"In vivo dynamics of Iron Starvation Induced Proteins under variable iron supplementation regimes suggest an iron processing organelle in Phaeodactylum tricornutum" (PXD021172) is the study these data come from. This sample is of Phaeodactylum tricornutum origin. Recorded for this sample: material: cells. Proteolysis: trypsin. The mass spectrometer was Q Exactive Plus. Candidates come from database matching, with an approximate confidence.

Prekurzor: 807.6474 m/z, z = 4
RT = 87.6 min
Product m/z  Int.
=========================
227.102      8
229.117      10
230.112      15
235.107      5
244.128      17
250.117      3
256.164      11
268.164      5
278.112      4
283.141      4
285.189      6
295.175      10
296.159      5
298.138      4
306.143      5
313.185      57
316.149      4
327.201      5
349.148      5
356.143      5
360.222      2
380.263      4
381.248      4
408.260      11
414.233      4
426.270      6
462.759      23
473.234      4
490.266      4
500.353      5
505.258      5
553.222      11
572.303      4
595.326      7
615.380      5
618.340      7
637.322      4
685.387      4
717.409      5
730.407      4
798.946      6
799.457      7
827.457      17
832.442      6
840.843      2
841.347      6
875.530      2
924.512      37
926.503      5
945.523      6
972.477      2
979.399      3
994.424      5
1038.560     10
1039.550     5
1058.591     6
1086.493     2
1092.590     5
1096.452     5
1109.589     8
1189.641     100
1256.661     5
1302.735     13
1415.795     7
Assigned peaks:
* 256.164 = b3
* 283.141 = ANP internal
* 306.143 = AAY internal
* 327.201 = b4
* 414.233 = y7++
* 462.759 = y8++
* 490.266 = b5
* 500.353 = y4
* 553.222 = PPEGGD internal
* 615.380 = y5
* 730.407 = y6
* 827.457 = y7
* 924.512 = y8
* 1038.560 = y9
* 1109.589 = y10
* 1256.661 = y11
Top candidate: ALAAYFSPPEGGDFGTLNYFANPPDDLVLR (90%)
Elemental formula: C150H215N35O45
Share of listed intensity explained: 27%
Bond coverage: 11 of 29
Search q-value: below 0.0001
From protein: Uncharacterized protein (PHATR_46929, B5Y488)
Taxon: Phaeodactylum tricornutum
Precursor neutral mass: 3226.560 Da
Probably mixed in: QAIIPFLDVLTDAAK (2+), giving b3 313.185, b4 426.270, y5 505.258, y6 618.340, y7 717.409, y8 832.442, y9 945.523, y10 1092.590, y11 1189.641